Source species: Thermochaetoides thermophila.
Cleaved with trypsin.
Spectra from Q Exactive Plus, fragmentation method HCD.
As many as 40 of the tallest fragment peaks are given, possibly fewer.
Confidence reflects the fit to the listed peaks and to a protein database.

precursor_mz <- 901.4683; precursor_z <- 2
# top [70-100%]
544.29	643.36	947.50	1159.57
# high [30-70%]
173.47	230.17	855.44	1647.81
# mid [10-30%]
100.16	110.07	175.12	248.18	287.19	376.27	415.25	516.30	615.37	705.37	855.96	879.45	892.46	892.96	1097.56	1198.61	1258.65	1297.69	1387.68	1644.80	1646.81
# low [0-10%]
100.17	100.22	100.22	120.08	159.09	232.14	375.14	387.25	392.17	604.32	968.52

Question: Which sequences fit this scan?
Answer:
- (tmt)-GQEVPDLETVIC(cam)GR (confidence 99%)

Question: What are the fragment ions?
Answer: 175.12 y1, 232.14 y2, 392.17 y3, 604.32 y5, 705.37 y6, 947.50 y8, 1159.57 y10, 1258.65 y11, 1387.68 y12, 287.19 b1, 415.25 b2, 544.29 b3, 643.36 b4, 855.44 b6, 968.52 b7, 1097.56 b8, 1198.61 b9, 1297.69 b10, 375.14 y3-NH3, 387.25 a2, 516.30 a3, 615.37 a4, 892.46 p-H2O^2, 892.96 p-NH3^2, 230.17 tag ion

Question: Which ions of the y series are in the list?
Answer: y1, y2, y3, y5, y6, y8, y10, y11 and y12.

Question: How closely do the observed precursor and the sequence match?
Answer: The theoretical value, m/z 901.4694, yields a relative error of -1.2 ppm.

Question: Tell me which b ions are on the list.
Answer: b1, b2, b3, b4, b6, b7, b8, b9 and b10.